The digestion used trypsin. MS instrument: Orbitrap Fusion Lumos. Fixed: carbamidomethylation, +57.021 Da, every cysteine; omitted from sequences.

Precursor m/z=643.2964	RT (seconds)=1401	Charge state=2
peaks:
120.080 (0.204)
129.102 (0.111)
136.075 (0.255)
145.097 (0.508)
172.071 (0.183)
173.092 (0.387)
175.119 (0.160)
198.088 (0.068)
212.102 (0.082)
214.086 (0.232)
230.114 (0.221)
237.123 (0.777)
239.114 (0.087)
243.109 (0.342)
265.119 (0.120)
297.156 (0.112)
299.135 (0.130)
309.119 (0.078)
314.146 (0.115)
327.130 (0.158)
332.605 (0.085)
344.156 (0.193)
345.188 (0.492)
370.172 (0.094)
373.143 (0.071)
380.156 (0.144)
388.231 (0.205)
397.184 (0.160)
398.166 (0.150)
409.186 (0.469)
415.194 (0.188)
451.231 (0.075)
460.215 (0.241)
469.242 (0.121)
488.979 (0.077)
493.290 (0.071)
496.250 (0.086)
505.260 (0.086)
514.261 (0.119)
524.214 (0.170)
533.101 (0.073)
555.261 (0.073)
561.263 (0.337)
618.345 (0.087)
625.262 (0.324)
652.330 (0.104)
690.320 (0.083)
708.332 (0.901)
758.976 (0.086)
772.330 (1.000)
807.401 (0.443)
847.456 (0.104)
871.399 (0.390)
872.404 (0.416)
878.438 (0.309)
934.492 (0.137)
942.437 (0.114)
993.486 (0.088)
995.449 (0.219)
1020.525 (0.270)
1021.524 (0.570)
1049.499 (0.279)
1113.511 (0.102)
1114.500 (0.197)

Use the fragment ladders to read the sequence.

Charge 2+ and m/z 643.2964 put the neutral mass of the precursor at 1284.578 Da.

From a start of water plus a proton (19.018), the y ions read from the C-terminal end:
y1 175.119: +156.101 = R
y3 409.186: +234.067 = maybe M(+15.99) + S; order not shown
y4 524.214: +115.028 = possibly D
y5 625.262: +101.048 = T
y6 772.330: +147.068 = F
y7 871.399: +99.069 = V
y8 942.437: +71.038 = A
Going from the last y ion to the whole peptide (MH+): 343.15 = an unread stretch

b series, read from the N-terminus, beginning at a proton (1.007):
b2 173.092: +172.085 = maybe A + T; order not shown
b3 230.114: +57.022 = G
b4 344.156: +114.042 = N
b5 415.194: +71.038 = A
b6 514.261: +99.067 = V

So far the sequence reads [gap 172.085]GNAVFT[gap 115.028][gap 234.067]R, with masses in place of the unread parts.

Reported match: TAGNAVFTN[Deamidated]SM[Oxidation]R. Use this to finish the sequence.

Gap 172.085 -> TA (172.085)
Gap 115.028 -> N[Deamidated] (115.027)
Gap 234.067 -> SM[Oxidation] (234.067)
Calculated mass 1284.577 Da; observed 1284.578 Da.

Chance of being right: 99%
Peak annotations:
| m/z | ion |
|---|---|
| 772.330 | y6 |
| 708.332 | y6-CH4SO |
| 145.097 | a2 |
| 345.188 | y3-CH4SO |
| 409.186 | y3 |
| 807.401 | y7-CH4SO |
| 872.404 | y7 isotope |
| 871.399 | y7 |
| 173.092 | b2 |
| 243.109 | internal AGN |
| 561.263 | y5-CH4SO |
| 625.262 | y5 |
| 878.438 | y8-CH4SO |
| 1049.499 | y10-CH4SO |
| 460.215 | y4-CH4SO |
| 230.114 | b3 |
| 120.080 | F immonium |
| 344.156 | b4 |
| 415.194 | b5 |
| 524.214 | y4 |
| 175.119 | y1 |
| 397.184 | b5-H2O |
| 327.130 | b4-NH3 |
| 398.166 | b5-NH3 |
| 514.261 | b6 |
| 314.146 | internal AGNA |
| 942.437 | y8 |
| 496.250 | b6-H2O |
| 212.102 | b3-H2O |